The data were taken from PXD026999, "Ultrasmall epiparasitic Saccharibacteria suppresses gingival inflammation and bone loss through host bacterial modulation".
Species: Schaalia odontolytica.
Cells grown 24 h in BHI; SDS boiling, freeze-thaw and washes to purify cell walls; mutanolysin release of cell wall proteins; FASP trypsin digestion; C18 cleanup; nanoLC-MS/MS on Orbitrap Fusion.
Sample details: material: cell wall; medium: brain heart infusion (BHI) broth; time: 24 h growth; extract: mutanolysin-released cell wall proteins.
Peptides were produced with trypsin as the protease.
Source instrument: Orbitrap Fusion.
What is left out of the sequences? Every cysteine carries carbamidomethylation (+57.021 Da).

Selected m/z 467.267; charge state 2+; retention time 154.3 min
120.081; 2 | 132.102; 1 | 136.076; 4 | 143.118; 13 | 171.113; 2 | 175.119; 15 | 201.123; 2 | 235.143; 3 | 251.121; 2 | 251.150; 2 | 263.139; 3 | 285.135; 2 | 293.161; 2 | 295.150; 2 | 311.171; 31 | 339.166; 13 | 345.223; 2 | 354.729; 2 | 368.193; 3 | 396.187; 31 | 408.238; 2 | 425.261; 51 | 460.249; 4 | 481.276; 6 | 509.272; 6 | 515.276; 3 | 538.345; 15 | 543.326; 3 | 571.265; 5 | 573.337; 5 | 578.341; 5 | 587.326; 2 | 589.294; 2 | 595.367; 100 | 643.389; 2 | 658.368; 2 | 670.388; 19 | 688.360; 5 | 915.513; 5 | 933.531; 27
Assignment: [Gln->pyro-Glu]-QGGIGILHR, probability 0.99
Chemical formula: C41H68N14O11 | Calculated monoisotopic mass: 932.5192 Da | Bonds covered: 5 of 8 | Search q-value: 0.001 | Protein match: Inosine-5'-monophosphate dehydrogenase (guaB, A0A2I1I1G2) | Observed mass: 932.519 Da | Residues whose order the peaks leave open: Q1-G3, L7-H8
What each peak is:
143.12,int. GI-28
171.11,int. GI
175.12,y1
251.15,int. LH
295.15,y2-17
311.17,a4
339.17,b4
354.73,y6^2
368.19,a5
396.19,b5
408.24,y3-17
425.26,y3
481.28,a6
509.27,b6
538.35,y4
578.34,y5-17
595.37,y5
933.53,parent